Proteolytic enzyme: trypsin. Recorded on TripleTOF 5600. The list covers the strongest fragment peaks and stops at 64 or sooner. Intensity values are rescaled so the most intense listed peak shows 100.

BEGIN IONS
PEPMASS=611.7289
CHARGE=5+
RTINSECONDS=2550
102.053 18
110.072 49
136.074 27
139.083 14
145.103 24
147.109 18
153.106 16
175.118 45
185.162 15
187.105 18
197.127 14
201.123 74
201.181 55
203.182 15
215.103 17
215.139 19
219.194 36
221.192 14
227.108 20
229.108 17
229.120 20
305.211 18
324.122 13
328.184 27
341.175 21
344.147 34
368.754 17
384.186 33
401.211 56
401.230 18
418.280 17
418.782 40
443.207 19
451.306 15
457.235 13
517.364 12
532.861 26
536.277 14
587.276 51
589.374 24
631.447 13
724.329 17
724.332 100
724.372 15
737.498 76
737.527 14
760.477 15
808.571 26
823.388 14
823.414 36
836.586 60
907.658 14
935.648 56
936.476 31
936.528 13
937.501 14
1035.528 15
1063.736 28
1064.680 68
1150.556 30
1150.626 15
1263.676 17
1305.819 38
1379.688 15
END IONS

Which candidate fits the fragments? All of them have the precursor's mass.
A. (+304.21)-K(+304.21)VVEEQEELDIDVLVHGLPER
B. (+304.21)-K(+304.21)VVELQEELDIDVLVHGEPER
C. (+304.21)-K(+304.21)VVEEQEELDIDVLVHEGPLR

B, which is (+304.21)-K(+304.21)VVELQEELDIDVLVHGEPER. Matched b and y ion counts: 8 for A, 18 for B and 7 for C.

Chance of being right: 0.99
Peak identities: 102.053 is imm(E), 110.072 is imm(H), 175.118 is y1+, 187.105 is internal-DV-CO, 201.123 is internal-VE-CO, 215.103 is internal-DV, 229.120 is internal-VE, 305.211 is intact tag, 324.122 is internal-HGE, 328.184 is internal-VVE, 344.147 is internal-DID, 384.186 is y10+++, 401.211 is y3+, 418.782 is b2++, 443.207 is internal-DIDV, 532.861 is b4++, 587.276 is y5+, 589.374 is b5++, 724.332 is y6+, 737.527 is b1+, 808.571 is a2+, 823.414 is y7+, 836.586 is b2+, 907.658 is a3+, 935.648 is b3+, 936.476 is y8+, 1035.528 is y9+, 1064.680 is b4+, 1150.556 is y10+, 1150.626 is y20-H2O++, 1263.676 is y11+, 1305.819 is b6+